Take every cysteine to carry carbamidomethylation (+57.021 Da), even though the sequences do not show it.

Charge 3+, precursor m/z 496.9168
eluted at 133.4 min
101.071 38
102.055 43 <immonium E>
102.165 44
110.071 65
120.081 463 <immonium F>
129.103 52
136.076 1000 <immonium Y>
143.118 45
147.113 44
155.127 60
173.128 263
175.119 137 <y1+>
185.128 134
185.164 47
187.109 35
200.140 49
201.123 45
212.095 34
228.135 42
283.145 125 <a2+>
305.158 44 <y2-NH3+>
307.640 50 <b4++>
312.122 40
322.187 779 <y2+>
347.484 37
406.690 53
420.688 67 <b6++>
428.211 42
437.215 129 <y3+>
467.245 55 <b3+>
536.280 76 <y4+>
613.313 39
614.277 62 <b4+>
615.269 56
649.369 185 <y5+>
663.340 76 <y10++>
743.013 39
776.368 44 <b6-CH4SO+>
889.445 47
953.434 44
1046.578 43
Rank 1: YFRM(ox)PELVDFR - confident, 99%
Mods: oxidation on M4
Theoretical neutral mass: 1487.7231 Da
Mass error: +3.7 ppm
Share of listed intensity explained: 70%
Bonds covered: 8 of 10
Source protein: Long-chain-fatty-acid--CoA ligase 1 (ACSL1, P33121)
Order taken from the database: F2-R3, P5-E6

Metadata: The sample was sourced from Homo sapiens. Sample details: material: breast tumour tissue (FFPE) spiked with super-SILAC mix. Protease used: trypsin. Fragmented using HCD.